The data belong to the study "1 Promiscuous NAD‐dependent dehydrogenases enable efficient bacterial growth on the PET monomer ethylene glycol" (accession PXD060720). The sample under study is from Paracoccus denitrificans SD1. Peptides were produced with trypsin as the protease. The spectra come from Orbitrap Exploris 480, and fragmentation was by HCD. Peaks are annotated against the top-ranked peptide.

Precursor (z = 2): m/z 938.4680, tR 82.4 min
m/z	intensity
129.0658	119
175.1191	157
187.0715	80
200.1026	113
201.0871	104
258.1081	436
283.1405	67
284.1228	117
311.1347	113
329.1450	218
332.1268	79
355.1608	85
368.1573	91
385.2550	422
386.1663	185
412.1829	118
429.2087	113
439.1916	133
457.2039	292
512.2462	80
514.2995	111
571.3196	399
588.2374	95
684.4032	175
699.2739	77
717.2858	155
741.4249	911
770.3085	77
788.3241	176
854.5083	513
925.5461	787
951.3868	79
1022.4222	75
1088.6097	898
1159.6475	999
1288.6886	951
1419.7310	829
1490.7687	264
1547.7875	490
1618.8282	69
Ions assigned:
175.12  y1
385.26  y3
514.30  y4
571.32  y5
684.40  y6
741.42  y7
854.51  y8
925.55  y9
1088.61  y10
1159.65  y11
1288.69  y12
1419.73  y13
1490.77  y14
1547.79  y15
1618.83  y16
129.07  b2
258.11  b3
329.15  b4
386.17  b5
457.20  b6
717.29  b8
788.32  b9
951.39  b10
1022.42  b11
311.13  b4-H2O
368.16  b5-H2O
439.19  b6-H2O
699.27  b8-H2O
770.31  b9-H2O
429.21  a6
187.07  internal-GE
200.10  internal-AGA
201.09  internal-EA
284.12  internal-GEP
332.13  internal-AME
Top candidate: AGEAGAMEAYALGLGEPLR (prob. 99%)
Modified residues: none | Intensity explained: 96% | Backbone bonds with an ion: 16 of 18 | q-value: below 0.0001 | Species: Paracoccus denitrificans | Measured neutral mass: 1874.921 Da | Order not shown by the fragments: A1-G2, P17-L18